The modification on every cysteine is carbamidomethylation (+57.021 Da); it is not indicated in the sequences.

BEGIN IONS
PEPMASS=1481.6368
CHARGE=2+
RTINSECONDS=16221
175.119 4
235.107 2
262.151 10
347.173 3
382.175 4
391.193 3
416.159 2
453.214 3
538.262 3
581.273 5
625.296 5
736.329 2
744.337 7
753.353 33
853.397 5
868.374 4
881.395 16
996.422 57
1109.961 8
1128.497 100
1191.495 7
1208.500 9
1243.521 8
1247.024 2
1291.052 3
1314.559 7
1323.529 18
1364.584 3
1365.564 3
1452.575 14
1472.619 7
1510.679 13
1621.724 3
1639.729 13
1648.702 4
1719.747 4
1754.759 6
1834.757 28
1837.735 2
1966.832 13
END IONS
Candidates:
#1 AYFAQYHDPDDEPVADPYDQSFESR, 99%
Formula: C132H176N32O47; Calculated mass: 2961.2366 Da; Measured neutral mass: 2961.259 Da; Order not fixed by the main ion series: A1-Y2, P9-D10, P13-V14, P17-Y18
Peak identities: 175.12 [y1]; 262.15 [y2]; 391.19 [y3]; 538.26 [y4]; 625.30 [y5]; 753.35 [y6]; 868.37 [y7]; 1128.50 [y9]; 1243.52 [y10]; 1314.56 [y11]; 1510.68 [y13]; 1639.73 [y14]; 1754.76 [y15]; 1966.83 [y17]; 1109.96 [y19^2]; 1191.50 [y20^2]; 1291.05 [y22^2]; 1364.58 [y23^2]; 235.11 [b2]; 382.18 [b3]; 453.21 [b4]; 581.27 [b5]; 744.34 [b6]; 881.40 [b7]; 996.42 [b8]; 1208.50 [b10]; 1323.53 [b11]; 1452.58 [b12]; 1648.70 [b14]; 1719.75 [b15]; 1834.76 [b16]; 736.33 [y6-17]; 1621.72 [y14-18]; 1247.02 [y21-17^2]; 853.40 [a7]; 1472.62 [precursor-18^2]; 347.17 [int FAQ]; 416.16 [int YHD]

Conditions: Biological source: Homo sapiens. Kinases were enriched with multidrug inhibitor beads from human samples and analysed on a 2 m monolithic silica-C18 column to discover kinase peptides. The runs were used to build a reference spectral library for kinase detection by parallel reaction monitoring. Fragmentation mode: HCD.